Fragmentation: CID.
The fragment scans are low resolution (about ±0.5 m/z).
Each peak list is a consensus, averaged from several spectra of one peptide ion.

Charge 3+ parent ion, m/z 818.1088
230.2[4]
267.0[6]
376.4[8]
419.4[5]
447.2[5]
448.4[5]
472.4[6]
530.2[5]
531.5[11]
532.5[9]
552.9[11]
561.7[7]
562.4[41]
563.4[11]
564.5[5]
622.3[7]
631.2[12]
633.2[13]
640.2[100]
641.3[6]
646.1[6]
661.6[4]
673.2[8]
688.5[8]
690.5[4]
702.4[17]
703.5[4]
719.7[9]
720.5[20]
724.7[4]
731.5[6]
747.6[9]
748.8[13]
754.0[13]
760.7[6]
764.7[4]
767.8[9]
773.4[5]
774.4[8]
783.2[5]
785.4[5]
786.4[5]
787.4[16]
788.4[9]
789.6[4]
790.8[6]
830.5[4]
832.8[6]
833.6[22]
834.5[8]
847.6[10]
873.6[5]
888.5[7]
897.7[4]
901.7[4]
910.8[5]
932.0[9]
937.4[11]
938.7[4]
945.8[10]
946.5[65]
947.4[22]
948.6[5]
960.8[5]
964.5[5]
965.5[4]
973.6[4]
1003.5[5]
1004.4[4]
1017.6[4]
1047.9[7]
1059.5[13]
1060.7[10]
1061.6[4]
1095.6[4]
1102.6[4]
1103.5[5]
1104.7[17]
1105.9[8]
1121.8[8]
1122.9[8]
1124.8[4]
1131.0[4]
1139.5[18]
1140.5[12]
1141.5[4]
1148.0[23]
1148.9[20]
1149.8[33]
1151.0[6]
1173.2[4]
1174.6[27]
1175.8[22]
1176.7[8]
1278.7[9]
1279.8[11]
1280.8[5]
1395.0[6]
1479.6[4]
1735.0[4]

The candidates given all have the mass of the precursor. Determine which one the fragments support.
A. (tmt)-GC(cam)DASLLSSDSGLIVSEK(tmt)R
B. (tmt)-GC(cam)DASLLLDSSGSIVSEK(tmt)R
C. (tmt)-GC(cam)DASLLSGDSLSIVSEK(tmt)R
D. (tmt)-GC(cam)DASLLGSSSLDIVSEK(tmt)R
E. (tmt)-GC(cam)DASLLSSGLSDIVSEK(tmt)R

It's B: (tmt)-GC(cam)DASLLLDSSGSIVSEK(tmt)R.

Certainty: secure
Marked peaks: 447.2 -> b2 | 552.9 -> y8^2 | 562.4 -> b3 | 563.4 -> b3 M+1 | 633.2 -> b4 | 640.2 -> y10^2 | 661.6 -> y3 | 702.4 -> b5-18 | 720.5 -> b5 | 731.5 -> y4-17 | 754.0 -> y12^2 | 830.5 -> y5-17 | 833.6 -> b6 | 834.5 -> b6 M+1 | 847.6 -> y5 | 910.8 -> y15^2 | 946.5 -> b7 | 947.4 -> b7 M+1 | 1003.5 -> y17^2 | 1059.5 -> b8 | 1060.7 -> b8 M+1 | 1104.7 -> y8 | 1139.5 -> b18^2 | 1174.6 -> b9 | 1278.7 -> y10